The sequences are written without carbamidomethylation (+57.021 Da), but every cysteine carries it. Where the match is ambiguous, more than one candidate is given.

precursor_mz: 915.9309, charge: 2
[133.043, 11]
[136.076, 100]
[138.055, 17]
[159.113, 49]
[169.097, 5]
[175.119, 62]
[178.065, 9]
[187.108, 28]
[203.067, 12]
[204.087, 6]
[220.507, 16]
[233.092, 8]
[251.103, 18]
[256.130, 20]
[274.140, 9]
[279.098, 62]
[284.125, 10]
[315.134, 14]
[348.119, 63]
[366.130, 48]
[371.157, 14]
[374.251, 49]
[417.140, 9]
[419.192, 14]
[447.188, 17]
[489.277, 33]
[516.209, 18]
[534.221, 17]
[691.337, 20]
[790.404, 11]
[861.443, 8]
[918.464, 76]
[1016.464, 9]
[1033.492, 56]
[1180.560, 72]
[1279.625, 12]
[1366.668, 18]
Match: YDSVSVFN(+0.98)GAVSDDAKR
Confidence: confident, 99%
PTMs: deamidation on N8 | Chemical formula: C78H119N21O30 | Precursor mass error: +2.2 ppm | Intensity explained: 87% | Backbone bonds with an ion: 13 of 16 | Source protein: Procollagen C-endopeptidase enhancer (PCOLCE, F6WZ69) | Precursor neutral mass: 1829.847 Da | Residues the ladder does not order: Y1-D2, S12-D13, A15-K16
Peak labels:
[133.043, 11] <?>
[136.076, 100] <imm Y>
[138.055, 17] <?>
[159.113, 49] <int SV-CO>
[169.097, 5] <int SV-H2O>
[175.119, 62] <y1>
[178.065, 9] <?>
[187.108, 28] <int SV>
[203.067, 12] <int DS>
[204.087, 6] <?>
[220.507, 16] <?>
[233.092, 8] <?>
[251.103, 18] <a2>
[256.130, 20] <int SVS-H2O>
[274.140, 9] <int SVS>
[279.098, 62] <b2>
[284.125, 10] <?>
[315.134, 14] <?>
[348.119, 63] <b3-H2O>
[366.130, 48] <b3>
[371.157, 14] <?>
[374.251, 49] <y3>
[417.140, 9] <?>
[419.192, 14] <int VFN(+0.98)G>
[447.188, 17] <b4-H2O>
[489.277, 33] <y4>
[516.209, 18] <?>
[534.221, 17] <b5-H2O>
[691.337, 20] <y6>
[790.404, 11] <y7>
[861.443, 8] <y8>
[918.464, 76] <y9>
[1016.464, 9] <y10-NH3>
[1033.492, 56] <y10>
[1180.560, 72] <y11>
[1279.625, 12] <y12>
[1366.668, 18] <y13>

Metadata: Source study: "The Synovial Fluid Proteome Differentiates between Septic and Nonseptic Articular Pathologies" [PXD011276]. Sample species: Equus caballus. Conditions of this sample: material: synovial fluid; health: osteochondrosis; extract: ProteoMiner low-abundance protein enrichment, on-bead tryptic digest. The digest was prepared with trypsin. Instrument of acquisition: Q Exactive.